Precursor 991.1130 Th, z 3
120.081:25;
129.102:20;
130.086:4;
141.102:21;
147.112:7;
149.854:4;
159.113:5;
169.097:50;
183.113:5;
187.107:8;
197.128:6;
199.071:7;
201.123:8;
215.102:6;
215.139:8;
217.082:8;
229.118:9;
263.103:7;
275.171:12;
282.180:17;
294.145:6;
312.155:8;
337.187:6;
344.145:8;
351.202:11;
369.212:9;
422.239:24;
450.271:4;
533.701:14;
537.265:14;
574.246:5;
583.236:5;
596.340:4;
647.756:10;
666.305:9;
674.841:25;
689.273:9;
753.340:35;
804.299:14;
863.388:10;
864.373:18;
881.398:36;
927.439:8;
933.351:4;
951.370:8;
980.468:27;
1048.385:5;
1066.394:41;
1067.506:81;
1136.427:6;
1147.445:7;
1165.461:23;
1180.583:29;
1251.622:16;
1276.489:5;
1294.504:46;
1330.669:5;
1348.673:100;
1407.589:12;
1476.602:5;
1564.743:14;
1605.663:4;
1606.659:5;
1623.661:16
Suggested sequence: GTKGDDDDFDVEISEPAISVQSEDFGAK [firm, 99%]
Calculated monoisotopic mass: 2970.3254 Da | Error: -2.8 ppm | Matched intensity: 93% | Bonds covered: 20 of 27 | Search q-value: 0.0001 | Neutral mass: 2970.317 Da
Fragment ions:
120.081:25 [immonium F];
129.102:20 [y1-H2O];
130.086:4 [y1-NH3];
141.102:21 [PA-CO internal];
147.112:7 [y1];
149.854:4 [?];
159.113:5 [SV-CO internal];
169.097:50 [PA internal];
183.113:5 [?];
187.107:8 [SV internal];
197.128:6 [?];
199.071:7 [SE-H2O internal];
201.123:8 [y2-NH3];
215.102:6 [DV internal];
215.139:8 [?];
217.082:8 [SE internal];
229.118:9 [VE internal];
263.103:7 [DF internal];
275.171:12 [y3];
282.180:17 [PAI internal];
294.145:6 [?];
312.155:8 [?];
337.187:6 [?];
344.145:8 [DVE internal];
351.202:11 [?];
369.212:9 [PAIS internal];
422.239:24 [y4];
450.271:4 [?];
533.701:14 [b10++];
537.265:14 [y5];
574.246:5 [b6];
583.236:5 [b11++];
596.340:4 [PAISVQ internal];
647.756:10 [b12++];
666.305:9 [y6];
674.841:25 [y13++];
689.273:9 [b7];
753.340:35 [y7];
804.299:14 [b8];
863.388:10 [y8-H2O];
864.373:18 [y8-NH3];
881.398:36 [y8];
927.439:8 [?];
933.351:4 [b9-H2O];
951.370:8 [b9];
980.468:27 [y9];
1048.385:5 [b10-H2O];
1066.394:41 [b10];
1067.506:81 [y10];
1136.427:6 [?];
1147.445:7 [b11-H2O];
1165.461:23 [b11];
1180.583:29 [y11];
1251.622:16 [y12];
1276.489:5 [b12-H2O];
1294.504:46 [b12];
1330.669:5 [y13-H2O];
1348.673:100 [y13];
1407.589:12 [b13];
1476.602:5 [b14-H2O];
1564.743:14 [y15];
1605.663:4 [b15-H2O];
1606.659:5 [b15-H2O isotope];
1623.661:16 [b15]

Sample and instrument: The sample comes from Marchantia polymorpha. Proteins were cut into peptides with trypsin. Note that the data were acquired on Orbitrap Exploris 480 with HCD fragmentation.